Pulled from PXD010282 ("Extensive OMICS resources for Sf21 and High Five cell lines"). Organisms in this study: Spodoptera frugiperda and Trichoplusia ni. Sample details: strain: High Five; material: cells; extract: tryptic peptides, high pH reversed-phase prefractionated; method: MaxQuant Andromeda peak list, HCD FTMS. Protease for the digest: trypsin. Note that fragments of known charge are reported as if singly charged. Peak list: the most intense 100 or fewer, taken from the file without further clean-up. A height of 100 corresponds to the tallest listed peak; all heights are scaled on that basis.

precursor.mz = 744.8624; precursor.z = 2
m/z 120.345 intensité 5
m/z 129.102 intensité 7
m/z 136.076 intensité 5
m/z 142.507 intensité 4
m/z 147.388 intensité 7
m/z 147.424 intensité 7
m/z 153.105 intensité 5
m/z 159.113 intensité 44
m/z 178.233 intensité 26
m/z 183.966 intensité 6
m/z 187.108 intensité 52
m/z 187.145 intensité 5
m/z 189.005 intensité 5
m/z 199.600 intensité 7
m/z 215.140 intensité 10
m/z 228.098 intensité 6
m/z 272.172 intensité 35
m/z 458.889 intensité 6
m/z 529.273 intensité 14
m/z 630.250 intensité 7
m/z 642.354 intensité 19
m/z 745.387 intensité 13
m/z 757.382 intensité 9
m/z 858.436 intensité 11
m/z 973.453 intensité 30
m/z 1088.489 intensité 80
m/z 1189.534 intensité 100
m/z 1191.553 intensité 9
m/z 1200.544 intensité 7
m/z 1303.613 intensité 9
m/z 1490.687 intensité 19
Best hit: SVLTDDTDIQEPR 0.99
PTMs: none
Mass error: -0.1 ppm
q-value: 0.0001
Organism: Trichoplusia ni
Measured neutral mass: 1487.710 Da
Marked peaks:
a2: 159.113
b2: 187.108
int. LT-CO: 187.145
int. LT: 215.140
y2: 272.172
y4: 529.273
y5: 642.354
y6: 757.382
y7: 858.436
y8: 973.453
y10: 1189.534